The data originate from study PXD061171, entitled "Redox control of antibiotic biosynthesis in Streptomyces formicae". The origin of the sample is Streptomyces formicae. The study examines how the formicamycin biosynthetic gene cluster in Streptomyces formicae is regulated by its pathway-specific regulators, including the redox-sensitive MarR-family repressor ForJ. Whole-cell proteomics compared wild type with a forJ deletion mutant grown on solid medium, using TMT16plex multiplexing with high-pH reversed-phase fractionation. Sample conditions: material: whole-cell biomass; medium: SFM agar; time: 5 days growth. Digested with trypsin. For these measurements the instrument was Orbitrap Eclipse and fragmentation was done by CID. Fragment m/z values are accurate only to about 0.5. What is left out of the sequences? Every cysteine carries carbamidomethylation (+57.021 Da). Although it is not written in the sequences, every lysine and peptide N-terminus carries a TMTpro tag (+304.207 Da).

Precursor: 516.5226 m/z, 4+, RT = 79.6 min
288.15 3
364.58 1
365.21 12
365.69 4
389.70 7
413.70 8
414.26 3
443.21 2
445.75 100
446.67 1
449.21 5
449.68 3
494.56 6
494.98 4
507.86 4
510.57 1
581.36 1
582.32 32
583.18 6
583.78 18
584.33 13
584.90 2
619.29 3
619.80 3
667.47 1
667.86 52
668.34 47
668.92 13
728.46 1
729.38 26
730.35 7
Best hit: GGYFPAPPVDHFADLR
Conf.: 0.90
Mods: only the fixed ones | Molecular formula: C91[13C]7H140N22[15N]2O25 | Precursor mass error: +0.8 ppm | Backbone bonds with an ion: 5 of 15 | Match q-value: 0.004 | Stretches of unproven order: G1-Y3, P7-D14, L15-R16
Matched peaks:
y2: 288.15
b4 2+: 365.21
y10 3+: 389.70
y12 3+: 445.75
b3: 582.32
b3 13C: 583.18
y10 2+: 583.78
y11 2+: 619.29
y12 2+: 667.86
b4: 729.38
b4 13C: 730.35